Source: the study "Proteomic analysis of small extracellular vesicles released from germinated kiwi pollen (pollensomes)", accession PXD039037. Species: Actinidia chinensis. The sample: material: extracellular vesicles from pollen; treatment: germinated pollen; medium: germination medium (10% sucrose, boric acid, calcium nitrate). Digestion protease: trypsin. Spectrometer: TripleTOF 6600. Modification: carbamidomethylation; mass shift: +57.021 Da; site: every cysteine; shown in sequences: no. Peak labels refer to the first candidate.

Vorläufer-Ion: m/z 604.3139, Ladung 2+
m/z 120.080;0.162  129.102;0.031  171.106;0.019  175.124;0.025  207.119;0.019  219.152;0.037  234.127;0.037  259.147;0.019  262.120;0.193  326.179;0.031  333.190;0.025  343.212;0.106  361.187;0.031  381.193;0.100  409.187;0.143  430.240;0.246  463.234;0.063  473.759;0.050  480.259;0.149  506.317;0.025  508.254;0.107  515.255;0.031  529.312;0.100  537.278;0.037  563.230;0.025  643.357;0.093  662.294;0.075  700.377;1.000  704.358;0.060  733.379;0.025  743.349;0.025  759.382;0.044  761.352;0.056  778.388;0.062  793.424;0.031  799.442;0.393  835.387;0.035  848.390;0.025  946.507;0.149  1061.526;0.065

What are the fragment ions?
y3 at 343.212 | y4 at 430.240 | y5 at 529.312 | y6 at 643.357 | y7 at 700.377 | y8 at 799.442 | y9 at 946.507 | y9++ at 473.759 | b3 at 262.120 | b4 at 409.187 | b5 at 508.254 | b8 at 778.388 | y3-NH3 at 326.179 | b7-NH3 at 662.294 | b8-NH3 at 761.352 | b9-NH3 at 848.390 | a3 at 234.127 | a4 at 381.193 | a5 at 480.259 | imm. F at 120.080

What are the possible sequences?
GGFFVGNVSPAR (99%)

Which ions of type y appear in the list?
y3, y4, y5, y6, y7, y8 and y9.